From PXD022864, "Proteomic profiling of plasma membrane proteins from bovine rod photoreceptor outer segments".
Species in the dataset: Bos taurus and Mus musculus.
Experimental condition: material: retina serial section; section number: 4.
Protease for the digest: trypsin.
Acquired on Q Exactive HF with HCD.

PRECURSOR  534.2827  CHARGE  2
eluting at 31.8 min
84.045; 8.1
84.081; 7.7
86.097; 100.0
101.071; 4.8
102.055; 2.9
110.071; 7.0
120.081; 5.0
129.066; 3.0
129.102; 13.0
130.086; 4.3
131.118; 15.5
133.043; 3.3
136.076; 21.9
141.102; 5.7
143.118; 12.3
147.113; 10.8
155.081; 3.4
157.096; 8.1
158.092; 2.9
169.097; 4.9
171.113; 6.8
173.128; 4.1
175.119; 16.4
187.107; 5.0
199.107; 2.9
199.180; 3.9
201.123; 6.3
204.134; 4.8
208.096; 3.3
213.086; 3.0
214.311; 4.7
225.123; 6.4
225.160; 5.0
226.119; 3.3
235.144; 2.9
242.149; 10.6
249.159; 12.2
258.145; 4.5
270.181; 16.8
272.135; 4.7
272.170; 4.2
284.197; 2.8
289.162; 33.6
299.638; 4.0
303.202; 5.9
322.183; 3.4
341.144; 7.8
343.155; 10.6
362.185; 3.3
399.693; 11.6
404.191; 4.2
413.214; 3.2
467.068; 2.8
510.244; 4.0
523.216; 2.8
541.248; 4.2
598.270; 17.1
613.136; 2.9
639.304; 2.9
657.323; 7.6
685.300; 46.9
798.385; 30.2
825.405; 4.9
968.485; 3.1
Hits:
1) VGILSGHDNR, 99%
Modifications: none
Molecular formula: C44H74N16O15
Share of listed intensity explained: 62%
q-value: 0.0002
Order taken from the database: none
Labelled peaks: 175.119 y1 | 289.162 y2 | 404.191 y3 | 541.248 y4 | 598.270 y5 | 299.638 y5++ | 685.300 y6 | 343.155 y6++ | 798.385 y7 | 399.693 y7++ | 968.485 y9 | 157.096 b2 | 270.181 b3 | 158.092 y1-NH3 | 272.135 y2-NH3 | 129.102 a2 | 143.118 GI-CO internal | 171.113 GI internal | 173.128 LS-CO internal | 201.123 LS internal | 258.145 LSG internal | 284.197 GIL internal | 86.097 immonium L/I | 110.071 immonium H